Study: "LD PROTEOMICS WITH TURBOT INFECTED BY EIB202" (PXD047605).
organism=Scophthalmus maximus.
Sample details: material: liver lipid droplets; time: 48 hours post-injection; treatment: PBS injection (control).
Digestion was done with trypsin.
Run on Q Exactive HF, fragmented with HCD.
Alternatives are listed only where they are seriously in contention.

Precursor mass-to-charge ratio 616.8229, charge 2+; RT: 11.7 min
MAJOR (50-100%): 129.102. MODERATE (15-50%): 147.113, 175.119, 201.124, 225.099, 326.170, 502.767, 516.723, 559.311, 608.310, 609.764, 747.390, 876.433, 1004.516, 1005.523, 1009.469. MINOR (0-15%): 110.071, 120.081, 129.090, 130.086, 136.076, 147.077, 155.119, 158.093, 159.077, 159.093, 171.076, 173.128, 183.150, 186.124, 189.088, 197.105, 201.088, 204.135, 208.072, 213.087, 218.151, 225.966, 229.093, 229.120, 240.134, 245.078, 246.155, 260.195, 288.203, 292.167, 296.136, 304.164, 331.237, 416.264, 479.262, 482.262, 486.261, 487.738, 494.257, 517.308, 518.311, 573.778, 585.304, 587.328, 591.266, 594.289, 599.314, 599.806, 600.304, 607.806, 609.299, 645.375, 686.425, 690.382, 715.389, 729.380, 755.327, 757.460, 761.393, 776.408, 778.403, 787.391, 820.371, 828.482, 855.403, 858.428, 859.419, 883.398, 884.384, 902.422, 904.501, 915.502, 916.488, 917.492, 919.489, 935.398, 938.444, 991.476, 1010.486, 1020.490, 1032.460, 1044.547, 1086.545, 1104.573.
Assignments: y1-H2O+ 129.102, y1-NH3+ 130.086, y1+ 147.113, a2+ 201.124, y2+ 218.151, b2+ 229.120, y3+ 331.237, b4+ 486.261, y9-NH3++ 494.257, y9++ 502.767, y5+ 517.308, y10++ 559.311, precursor-H2O++ 607.806, precursor-NH3++ 608.310, y7-H2O+ 729.380, y7+ 747.390, y8-H2O+ 858.428, y8-NH3+ 859.419, y8+ 876.433, b8-H2O+ 884.384, b8+ 902.422, y9+ 1004.516, y9+ 13C 1005.523, b10+ 1086.545
Candidates:
1) DIKEETGELAK | very high, 99%
Modifications: none
Mass error: +1.3 ppm
Share of listed intensity explained: 45%
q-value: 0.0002